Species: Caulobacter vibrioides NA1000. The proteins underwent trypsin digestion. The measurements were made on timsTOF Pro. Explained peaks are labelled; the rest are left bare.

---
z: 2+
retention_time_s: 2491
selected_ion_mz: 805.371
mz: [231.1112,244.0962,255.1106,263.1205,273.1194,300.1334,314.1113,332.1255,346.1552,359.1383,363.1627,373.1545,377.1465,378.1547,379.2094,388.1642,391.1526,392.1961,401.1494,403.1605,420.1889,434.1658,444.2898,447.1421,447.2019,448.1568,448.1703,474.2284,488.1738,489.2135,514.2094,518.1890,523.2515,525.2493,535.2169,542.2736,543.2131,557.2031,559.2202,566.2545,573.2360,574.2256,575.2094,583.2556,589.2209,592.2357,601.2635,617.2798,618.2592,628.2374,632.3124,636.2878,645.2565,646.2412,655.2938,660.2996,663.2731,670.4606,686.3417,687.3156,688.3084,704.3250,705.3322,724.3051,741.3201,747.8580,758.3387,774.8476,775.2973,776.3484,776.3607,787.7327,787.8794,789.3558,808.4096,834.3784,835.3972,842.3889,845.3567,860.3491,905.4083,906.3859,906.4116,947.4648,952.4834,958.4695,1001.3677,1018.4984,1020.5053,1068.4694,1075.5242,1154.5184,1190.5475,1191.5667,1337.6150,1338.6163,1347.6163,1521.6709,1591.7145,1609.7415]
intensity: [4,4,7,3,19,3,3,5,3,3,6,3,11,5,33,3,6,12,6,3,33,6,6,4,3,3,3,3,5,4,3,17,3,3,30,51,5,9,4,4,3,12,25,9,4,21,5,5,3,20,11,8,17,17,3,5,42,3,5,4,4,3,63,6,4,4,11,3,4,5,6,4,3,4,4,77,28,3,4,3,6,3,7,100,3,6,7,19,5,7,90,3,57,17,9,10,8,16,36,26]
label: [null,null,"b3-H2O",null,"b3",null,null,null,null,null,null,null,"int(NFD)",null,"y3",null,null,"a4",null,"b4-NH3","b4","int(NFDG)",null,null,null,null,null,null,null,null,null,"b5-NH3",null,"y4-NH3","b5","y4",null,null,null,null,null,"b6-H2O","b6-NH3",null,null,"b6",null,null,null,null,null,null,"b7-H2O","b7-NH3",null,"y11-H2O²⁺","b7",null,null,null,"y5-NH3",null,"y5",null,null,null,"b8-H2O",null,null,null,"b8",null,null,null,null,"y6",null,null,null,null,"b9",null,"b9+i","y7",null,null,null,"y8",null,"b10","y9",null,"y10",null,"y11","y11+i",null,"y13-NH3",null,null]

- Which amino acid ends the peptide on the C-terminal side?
  It is arginine (R).

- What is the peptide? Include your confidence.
  ASNFDGAIEYYFGR, probability 99%